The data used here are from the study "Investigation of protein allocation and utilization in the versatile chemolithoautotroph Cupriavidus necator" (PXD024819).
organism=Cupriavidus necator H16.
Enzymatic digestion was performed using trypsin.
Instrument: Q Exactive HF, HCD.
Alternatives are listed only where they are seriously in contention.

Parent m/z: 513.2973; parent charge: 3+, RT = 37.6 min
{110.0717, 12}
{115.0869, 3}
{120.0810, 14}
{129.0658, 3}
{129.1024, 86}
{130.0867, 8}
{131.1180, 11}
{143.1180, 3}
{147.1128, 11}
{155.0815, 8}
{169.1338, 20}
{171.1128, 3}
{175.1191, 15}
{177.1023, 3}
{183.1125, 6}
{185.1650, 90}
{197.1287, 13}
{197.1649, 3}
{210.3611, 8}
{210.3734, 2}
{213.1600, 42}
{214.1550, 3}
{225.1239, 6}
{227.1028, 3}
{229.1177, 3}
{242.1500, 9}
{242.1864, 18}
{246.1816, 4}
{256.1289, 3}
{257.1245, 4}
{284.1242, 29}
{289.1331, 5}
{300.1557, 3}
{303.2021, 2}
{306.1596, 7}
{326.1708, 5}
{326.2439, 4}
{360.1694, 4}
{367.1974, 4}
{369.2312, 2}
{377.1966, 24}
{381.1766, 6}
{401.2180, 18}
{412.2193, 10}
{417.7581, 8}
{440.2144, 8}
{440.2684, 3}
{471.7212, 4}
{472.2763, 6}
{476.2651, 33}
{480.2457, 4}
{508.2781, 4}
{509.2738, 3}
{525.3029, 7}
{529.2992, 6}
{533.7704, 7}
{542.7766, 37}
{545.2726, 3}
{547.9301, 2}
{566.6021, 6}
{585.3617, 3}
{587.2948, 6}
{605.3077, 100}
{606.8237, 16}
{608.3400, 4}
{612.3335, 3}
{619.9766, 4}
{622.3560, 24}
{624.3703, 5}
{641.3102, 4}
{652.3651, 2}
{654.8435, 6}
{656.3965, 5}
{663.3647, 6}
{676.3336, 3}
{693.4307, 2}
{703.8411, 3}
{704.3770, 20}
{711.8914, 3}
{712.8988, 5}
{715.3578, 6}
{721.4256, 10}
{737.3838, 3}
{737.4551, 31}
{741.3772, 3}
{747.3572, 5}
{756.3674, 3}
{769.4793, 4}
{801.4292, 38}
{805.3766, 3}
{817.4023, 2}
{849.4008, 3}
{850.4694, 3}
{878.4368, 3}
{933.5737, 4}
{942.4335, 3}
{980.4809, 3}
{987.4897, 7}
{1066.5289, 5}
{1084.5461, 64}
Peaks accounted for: 175.1191 = y1 +R, 306.1596 = y2 +M, 377.1966 = y3 +A, 476.2651 = y4 +V, 605.3077 = y5 +E, 704.3770 = y6 +V, 801.4292 = y7 +P, 401.2180 = y7(2+), 987.4897 = y9 +GE, 1084.5461 = y10 +P, 542.7766 = y10(2+), 606.8237 = y11(2+) +K, 663.3647 = y12(2+) +L, 712.8988 = y13(2+) +V, 213.1600 = b2 +IV, 326.2439 = b3 +L, 737.4551 = b7, 369.2312 = b7(2+), 417.7581 = b8(2+) +P, 933.5737 = b9 +V, 289.1331 = y2-NH3, 360.1694 = y3-NH3, 587.2948 = y5-H2O, 1066.5289 = y10-H2O, 533.7704 = y10-H2O(2+), 185.1650 = a2, 143.1180 = int(VA-CO), 155.0815 = int(PG), 169.1338 = int(PV-CO), 171.1128 = int(VA), 197.1287 = int(PV), 227.1028 = int(EP), 229.1177 = int(VE), 242.1864 = int(LK), 284.1242 = int(PGE), 300.1557 = int(EVA), 326.1708 = int(EPV), 381.1766 = int(PGEP), 412.2193 = int(KPGE), 480.2457 = int(PGEPV)
First choice: IVLKPGEPVEVAMR
Match confidence: secure
Modified residues: none | Intensity explained: 66% | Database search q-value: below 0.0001 | Protein's organism: Cupriavidus necator | Measured neutral mass: 1536.870 Da | Order not shown by the fragments: G6-E7
Probable co-eluting peptide: LQLGFSHDVIHEM(ox)PEGVK/4 at m/z 513.76, with 147.1128 = y1, 242.1500 = b2, 246.1816 = y2, 303.2021 = y3, 529.2992 = y5, 676.3336 = y6, 805.3766 = y7, 942.4335 = y8